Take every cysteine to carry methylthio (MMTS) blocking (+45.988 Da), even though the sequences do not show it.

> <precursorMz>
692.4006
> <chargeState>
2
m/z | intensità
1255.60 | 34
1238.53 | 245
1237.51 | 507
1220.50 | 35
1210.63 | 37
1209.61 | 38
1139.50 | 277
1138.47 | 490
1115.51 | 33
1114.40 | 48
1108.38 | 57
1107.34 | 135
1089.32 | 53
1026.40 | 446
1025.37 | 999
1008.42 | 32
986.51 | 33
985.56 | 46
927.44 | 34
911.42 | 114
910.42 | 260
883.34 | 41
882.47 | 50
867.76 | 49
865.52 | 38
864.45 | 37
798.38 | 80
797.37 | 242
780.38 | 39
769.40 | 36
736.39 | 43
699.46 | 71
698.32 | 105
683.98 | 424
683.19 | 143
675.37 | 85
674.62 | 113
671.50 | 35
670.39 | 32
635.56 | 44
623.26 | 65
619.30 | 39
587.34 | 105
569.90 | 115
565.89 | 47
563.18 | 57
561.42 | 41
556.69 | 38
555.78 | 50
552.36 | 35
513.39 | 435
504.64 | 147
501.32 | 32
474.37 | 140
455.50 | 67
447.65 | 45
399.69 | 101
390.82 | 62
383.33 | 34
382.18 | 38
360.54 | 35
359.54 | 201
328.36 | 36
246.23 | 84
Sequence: LRENGQVIDIVK
Reliability: 99%
Molecular formula: C60H106N18O19
Theoretical neutral mass: 1382.7882 Da
Error: -1.1 ppm
Share of listed intensity explained: 67%
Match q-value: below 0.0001
Observed mass: 1382.787 Da
Interpreted peaks:
b9: 1025.37
b11: 1237.51
b10: 1138.47
b9 iso1: 1026.40
b4 or b9²⁺: 513.39
b10 iso1: 1139.50
b8: 910.42
b11 iso1: 1238.53
b7: 797.37
p-H2O²⁺: 683.19
y4: 474.37
b10²⁺: 569.90
b8 iso1: 911.42
b6: 698.32
y5: 587.34
y2: 246.23
b7 iso1: 798.38
a8: 882.47
y9: 985.56
b7-NH3: 780.38
b3-NH3: 382.18
a11: 1209.61
a7: 769.40
b5-H2O: 552.36
b11-NH3: 1220.50
y9 iso1: 986.51
b9-NH3: 1008.42
a6: 670.39

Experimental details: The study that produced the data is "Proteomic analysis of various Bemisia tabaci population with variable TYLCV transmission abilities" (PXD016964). This sample is of Bemisia tabaci origin. Conditions of this sample: material: whole adult insects; medium: cotton seedlings. Proteolytic enzyme: trypsin. The mass spectrometer was LTQ Orbitrap Velos. MS2 resolution: low (0.5 m/z tolerance).